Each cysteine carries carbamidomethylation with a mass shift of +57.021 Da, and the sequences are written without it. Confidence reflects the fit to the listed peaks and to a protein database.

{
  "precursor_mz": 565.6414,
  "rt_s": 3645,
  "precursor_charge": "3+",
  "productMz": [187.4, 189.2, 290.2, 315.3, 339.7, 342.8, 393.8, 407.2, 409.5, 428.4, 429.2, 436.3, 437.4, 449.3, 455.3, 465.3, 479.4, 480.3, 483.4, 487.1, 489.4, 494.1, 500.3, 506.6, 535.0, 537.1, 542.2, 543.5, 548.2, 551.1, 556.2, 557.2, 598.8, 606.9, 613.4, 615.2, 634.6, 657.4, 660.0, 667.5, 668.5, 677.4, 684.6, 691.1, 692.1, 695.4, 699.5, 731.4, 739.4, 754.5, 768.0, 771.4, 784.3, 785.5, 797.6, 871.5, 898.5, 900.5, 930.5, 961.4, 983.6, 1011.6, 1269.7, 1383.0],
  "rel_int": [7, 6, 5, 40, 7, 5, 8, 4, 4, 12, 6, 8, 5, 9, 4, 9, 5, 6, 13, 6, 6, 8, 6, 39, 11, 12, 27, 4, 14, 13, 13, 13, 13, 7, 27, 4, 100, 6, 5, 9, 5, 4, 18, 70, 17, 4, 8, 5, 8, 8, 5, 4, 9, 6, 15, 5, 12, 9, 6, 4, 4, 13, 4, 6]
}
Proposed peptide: NANNLEELIANALPAK
Match confidence: 90%
Other contenders: none found
Formula: C73H123N21O25
Precursor error: +1.5 ppm
Matched intensity: 55%
Cleavages seen: 7 of 15
From protein: Chorismate mutase, putative (ACA1_069820, L8HDT6)
Taxon: Acanthamoeba castellanii
Specificity: one end was not made by the enzyme
Residues the ladder does not order: N1-L8, A15-K16
Annotated peaks:
- y3, 315.3
- y4, 428.4
- y6, 613.4
- y7, 684.6
- y7++, 342.8
- y8, 797.6
- b8, 898.5
- b9, 1011.6
- b9++, 506.6
- b10++, 542.2
- b11++, 598.8
- b12++, 634.6
- b13++, 691.1
- b14++, 739.4
- y7-NH3, 667.5
- y7-NH3 iso1, 668.5

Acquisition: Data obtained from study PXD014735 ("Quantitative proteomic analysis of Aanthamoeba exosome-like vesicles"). The sample was prepared from Acanthamoeba castellanii. Protease: trypsin. Instrument: LTQ Orbitrap; fragmentation: CID. Fragments were measured at unit resolution, so match them within 0.5 m/z.